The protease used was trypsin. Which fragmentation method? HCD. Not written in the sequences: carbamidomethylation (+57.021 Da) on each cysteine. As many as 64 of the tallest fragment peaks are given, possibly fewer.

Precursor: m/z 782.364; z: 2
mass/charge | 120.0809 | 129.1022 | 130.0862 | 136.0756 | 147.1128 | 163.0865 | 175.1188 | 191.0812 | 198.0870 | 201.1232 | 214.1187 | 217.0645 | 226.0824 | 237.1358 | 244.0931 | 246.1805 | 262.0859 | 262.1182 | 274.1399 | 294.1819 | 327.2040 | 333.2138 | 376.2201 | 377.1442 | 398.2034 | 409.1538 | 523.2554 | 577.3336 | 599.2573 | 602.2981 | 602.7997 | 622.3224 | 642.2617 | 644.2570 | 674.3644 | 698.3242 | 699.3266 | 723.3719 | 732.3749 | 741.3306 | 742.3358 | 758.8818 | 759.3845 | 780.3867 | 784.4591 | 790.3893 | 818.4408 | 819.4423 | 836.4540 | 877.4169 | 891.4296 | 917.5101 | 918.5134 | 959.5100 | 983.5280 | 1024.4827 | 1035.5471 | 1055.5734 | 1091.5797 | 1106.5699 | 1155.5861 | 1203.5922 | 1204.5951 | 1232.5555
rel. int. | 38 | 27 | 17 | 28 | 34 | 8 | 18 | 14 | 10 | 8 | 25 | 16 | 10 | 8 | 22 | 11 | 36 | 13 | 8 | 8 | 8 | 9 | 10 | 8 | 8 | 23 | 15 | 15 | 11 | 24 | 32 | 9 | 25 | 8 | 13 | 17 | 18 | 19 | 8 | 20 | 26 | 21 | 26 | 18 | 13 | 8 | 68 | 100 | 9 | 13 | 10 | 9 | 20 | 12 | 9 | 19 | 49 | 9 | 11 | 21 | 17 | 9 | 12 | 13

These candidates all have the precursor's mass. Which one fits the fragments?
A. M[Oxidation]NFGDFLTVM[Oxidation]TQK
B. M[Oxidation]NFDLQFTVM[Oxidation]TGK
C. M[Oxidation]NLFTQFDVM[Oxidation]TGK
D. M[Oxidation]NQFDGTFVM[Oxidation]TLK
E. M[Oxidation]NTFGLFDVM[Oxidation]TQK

Pick A, M[Oxidation]NFGDFLTVM[Oxidation]TQK. b and y ions matched in the spectrum: 10 for A, 4 for B, 2 for C, 2 for D and 5 for E.

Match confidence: 0.99
Assignments: 818.4408 (y(7)-H2O) | 120.0809 (F immonium) | 262.0859 (b(2)) | 147.1128 (y(1)) | 129.1022 (y(1)-H2O) | 409.1538 (b(3)) | 723.3719 (y(6)) | 130.0862 (y(1)-NH3) | 1155.5861 (y(10)) | 523.2554 (y(4)) | 1091.5797 (y(10)-CH4SO) | 376.2201 (y(3)) | 198.0870 (b(2)-CH4SO) | 836.4540 (y(7)) | 983.5280 (y(8)) | 622.3224 (y(5))